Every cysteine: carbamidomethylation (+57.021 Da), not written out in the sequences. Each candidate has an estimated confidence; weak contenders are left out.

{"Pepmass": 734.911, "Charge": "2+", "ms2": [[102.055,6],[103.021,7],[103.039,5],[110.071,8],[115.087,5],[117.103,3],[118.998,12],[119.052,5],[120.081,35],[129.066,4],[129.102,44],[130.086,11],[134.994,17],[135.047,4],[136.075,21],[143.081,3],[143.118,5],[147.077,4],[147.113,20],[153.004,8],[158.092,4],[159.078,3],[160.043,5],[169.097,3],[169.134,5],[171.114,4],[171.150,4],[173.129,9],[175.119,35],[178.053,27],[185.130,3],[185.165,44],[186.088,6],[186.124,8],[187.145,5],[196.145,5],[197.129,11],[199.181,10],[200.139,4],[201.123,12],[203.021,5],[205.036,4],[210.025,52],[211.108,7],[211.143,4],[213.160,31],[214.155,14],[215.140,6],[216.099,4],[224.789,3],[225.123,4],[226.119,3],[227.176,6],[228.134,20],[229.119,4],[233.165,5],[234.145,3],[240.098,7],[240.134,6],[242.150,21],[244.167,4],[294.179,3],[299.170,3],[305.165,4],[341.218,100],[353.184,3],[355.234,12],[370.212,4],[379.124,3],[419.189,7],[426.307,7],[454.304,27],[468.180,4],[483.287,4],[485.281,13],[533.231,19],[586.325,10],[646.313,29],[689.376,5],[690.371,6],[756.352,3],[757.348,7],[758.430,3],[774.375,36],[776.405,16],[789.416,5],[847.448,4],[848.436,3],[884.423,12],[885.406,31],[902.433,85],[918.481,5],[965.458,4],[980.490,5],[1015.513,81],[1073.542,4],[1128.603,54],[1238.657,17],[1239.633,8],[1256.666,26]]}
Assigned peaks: {"175.119": "y1", "419.189": "y3", "533.231": "y4", "646.313": "y5", "774.375": "y6", "902.433": "y7", "1015.513": "y8", "1128.603": "y9", "1256.666": "y10", "213.160": "b2", "341.218": "b3", "454.304": "b4", "158.092": "y1-NH3", "757.348": "y6-NH3", "884.423": "y7-H2O", "885.406": "y7-NH3", "1238.657": "y10-H2O", "1239.633": "y10-NH3", "185.165": "a2", "426.307": "a4", "199.181": "int. LI-CO", "200.139": "int. VQ-CO", "214.155": "int. QL-CO", "227.176": "int. LI", "228.134": "int. VQ", "242.150": "int. QL", "355.234": "int. QLI", "102.055": "imm. E"}
Possible peptides:
1. IVQLIQQLNDER	99%
Molecular formula: C63H109N19O21 | Organism: Saccharomyces cerevisiae | Measured neutral mass: 1467.807 Da

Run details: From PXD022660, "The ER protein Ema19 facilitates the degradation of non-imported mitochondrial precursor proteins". The study covers Chlamydomonas reinhardtii and Saccharomyces cerevisiae. Conditions of this sample: material: cell lysate; medium: full medium with 2% glucose; extract: GFP-Trap co-immunoprecipitation, on-bead tryptic digest. Digestion was done with trypsin. Data acquired on Q Exactive HF. Processing: isotope clusters collapsed and converted to charge 1; other peaks left as measured.